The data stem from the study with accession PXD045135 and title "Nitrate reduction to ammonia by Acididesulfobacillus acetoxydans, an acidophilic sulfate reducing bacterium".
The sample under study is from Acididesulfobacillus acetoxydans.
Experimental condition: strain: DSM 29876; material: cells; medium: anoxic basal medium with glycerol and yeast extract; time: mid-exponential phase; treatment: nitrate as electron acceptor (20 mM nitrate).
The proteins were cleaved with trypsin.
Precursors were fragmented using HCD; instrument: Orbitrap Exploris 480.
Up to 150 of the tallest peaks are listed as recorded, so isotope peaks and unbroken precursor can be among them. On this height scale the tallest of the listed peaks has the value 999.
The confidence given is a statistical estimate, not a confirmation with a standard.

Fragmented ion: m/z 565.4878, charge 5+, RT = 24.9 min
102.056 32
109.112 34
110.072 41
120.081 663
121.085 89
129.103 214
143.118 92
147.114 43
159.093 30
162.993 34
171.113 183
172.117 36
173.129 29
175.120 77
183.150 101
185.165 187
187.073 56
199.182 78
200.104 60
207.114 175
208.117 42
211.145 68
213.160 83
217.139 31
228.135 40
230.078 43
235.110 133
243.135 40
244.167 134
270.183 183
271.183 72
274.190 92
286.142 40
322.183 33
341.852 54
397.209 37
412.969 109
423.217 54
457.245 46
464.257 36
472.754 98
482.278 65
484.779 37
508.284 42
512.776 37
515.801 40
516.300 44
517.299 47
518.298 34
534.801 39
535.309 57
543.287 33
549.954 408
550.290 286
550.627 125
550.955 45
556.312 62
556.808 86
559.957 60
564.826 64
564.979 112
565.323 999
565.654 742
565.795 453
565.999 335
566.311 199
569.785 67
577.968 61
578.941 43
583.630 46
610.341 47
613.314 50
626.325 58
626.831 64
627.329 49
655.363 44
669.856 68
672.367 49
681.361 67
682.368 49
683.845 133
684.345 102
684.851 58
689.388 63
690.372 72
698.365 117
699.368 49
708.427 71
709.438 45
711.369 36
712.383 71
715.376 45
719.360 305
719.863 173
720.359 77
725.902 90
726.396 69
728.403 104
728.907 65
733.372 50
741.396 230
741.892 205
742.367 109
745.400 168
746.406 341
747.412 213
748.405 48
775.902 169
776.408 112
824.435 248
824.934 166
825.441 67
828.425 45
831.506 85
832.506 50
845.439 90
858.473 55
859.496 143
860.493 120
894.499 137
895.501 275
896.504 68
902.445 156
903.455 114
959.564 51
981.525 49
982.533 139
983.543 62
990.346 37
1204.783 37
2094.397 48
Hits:
#1 ELKEAGAFNDTPLADLDSKDYAQRR (0.90)
Mods: none
Chemical formula: C121H191N35O43
Precursor mass error: +6.8 ppm
Bonds covered: 10 of 24
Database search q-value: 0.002
Measured neutral mass: 2822.403 Da
Matched peaks: y_1 +R at 175.120, y_8+++ at 341.852, y_9++ +D at 569.785, y_10++ +L at 626.325, y_11++ +D at 683.845, y_12++ +A at 719.360, y_13++ +L at 775.902, y_14++ +P at 824.435, y_14+++ at 549.954, y_15+++ +T at 583.630, b_2 +EL at 243.135, b_7-H2O at 681.361, b_8-H2O at 828.425, a_1 at 102.056, int(AGA) at 200.104, int(PLAD) at 397.209, imm F at 120.081, imm F iso1 at 121.085, y_14+++ iso1 at 550.290, y_14+++ iso2 at 550.627, y_10++ iso1 at 626.831, y_10++ iso2 at 627.329, b_7-H2O iso1 at 682.368, y_11++ iso1 at 684.345, y_11++ iso2 at 684.851, y_12++ iso1 at 719.863, y_12++ iso2 at 720.359, y_13++ iso1 at 776.408, y_14++ iso1 at 824.934, y_14++ iso2 at 825.441